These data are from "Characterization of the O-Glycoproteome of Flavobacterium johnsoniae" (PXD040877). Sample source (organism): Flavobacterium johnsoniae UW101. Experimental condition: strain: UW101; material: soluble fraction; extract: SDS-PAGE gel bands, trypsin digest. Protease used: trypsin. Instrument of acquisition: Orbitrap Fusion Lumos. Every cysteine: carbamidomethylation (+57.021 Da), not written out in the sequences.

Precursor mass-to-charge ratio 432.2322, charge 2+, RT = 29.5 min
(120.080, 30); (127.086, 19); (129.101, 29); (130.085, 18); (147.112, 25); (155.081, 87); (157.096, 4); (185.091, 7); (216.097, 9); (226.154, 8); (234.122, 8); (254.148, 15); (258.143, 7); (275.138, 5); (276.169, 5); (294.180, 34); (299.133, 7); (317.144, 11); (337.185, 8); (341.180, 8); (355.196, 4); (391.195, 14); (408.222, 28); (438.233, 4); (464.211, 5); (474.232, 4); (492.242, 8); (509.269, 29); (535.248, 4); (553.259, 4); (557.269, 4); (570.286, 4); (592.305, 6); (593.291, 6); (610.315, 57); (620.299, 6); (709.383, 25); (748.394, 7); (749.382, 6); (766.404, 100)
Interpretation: PGVTTNFK
Match confidence: 99%
Modifications: none; Molecular formula: C39H62N10O12; Backbone bonds with an ion: 7 of 7; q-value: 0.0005; From protein: Cupin domain-containing protein (Fjoh_0348, A5FN43); Residues: 79-86; Precursor neutral mass: 862.450 Da; Residues whose order the peaks leave open: none
Identified fragments: y1 (147.112); y2 (294.180); y3 (408.222); y4 (509.269); y5 (610.315); y6 (709.383); y7 (766.404); b2 (155.081); b3 (254.148); b4 (355.196); b6 (570.286); y1-H2O (129.101); y1-NH3 (130.085); y2-H2O (276.169); y3-NH3 (391.195); y4-NH3 (492.242); y5-H2O (592.305); y5-NH3 (593.291); y7-H2O (748.394); y7-NH3 (749.382); b4-H2O (337.185); b5-H2O (438.233); b6-NH3 (553.259); a2 (127.086); a3 (226.154); int. GV (157.096); int. TN (216.097); int. GVT (258.143); int. TTN-H2O (299.133); int. TTN (317.144); int. TTNF (464.211); imm. F (120.080)